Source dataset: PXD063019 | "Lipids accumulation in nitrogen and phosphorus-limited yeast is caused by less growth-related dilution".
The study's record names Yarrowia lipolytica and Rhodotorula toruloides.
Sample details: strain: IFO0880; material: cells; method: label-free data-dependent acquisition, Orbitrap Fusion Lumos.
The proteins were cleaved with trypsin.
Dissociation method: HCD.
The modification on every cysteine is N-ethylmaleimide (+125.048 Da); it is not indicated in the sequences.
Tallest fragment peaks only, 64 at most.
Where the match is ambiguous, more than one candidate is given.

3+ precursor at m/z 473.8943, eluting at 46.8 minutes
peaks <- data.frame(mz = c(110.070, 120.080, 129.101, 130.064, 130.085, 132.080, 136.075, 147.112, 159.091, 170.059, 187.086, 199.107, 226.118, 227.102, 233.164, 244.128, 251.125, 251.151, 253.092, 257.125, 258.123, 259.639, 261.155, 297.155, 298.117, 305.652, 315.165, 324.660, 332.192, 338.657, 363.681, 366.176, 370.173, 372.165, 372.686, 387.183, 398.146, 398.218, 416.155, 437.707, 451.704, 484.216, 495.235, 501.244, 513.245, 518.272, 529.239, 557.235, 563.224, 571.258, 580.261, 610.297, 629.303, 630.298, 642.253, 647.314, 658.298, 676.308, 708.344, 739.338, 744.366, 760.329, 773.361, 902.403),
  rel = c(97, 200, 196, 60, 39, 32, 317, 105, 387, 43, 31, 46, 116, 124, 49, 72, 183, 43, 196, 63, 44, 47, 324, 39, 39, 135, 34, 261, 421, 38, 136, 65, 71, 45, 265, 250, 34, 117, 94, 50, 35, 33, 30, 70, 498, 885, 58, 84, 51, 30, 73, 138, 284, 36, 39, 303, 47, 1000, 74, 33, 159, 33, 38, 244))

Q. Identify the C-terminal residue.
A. Lysine, symbol K.

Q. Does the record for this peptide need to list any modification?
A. Nope.

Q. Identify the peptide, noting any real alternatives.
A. FLHDYPEWANK [confident, 99%]

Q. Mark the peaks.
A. {"147.112": "y1", "332.192": "y3", "518.272": "y4", "259.639": "y4 2+", "647.314": "y5", "744.366": "y6", "372.686": "y6 2+", "398.218": "b3", "513.245": "b4", "257.125": "b4 2+", "676.308": "b5", "338.657": "b5 2+", "773.361": "b6", "387.183": "b6 2+", "902.403": "b7", "451.704": "b7 2+", "580.261": "b9 2+", "129.101": "y1-H2O", "130.085": "y1-NH3", "244.128": "y2-NH3", "315.165": "y3-NH3", "501.244": "y4-NH3", "251.125": "y4-NH3 2+", "629.303": "y5-H2O", "363.681": "y6-H2O 2+", "495.235": "b4-H2O", "658.298": "b5-H2O", "571.258": "b9-H2O 2+", "233.164": "a2", "199.107": "internal PE-CO", "227.102": "internal PE", "251.151": "internal LH", "253.092": "internal HD", "258.123": "internal WA", "366.176": "internal LHD", "372.165": "internal WAN", "416.155": "internal HDY", "484.216": "internal PEWA", "529.239": "internal LHDY", "110.070": "imm(H)", "120.080": "imm(F)", "136.075": "imm(Y)", "159.091": "imm(W)"}

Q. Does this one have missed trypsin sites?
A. None.

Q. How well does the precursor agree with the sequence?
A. Referenced to the computed m/z of 473.8946, the error is -0.6 ppm.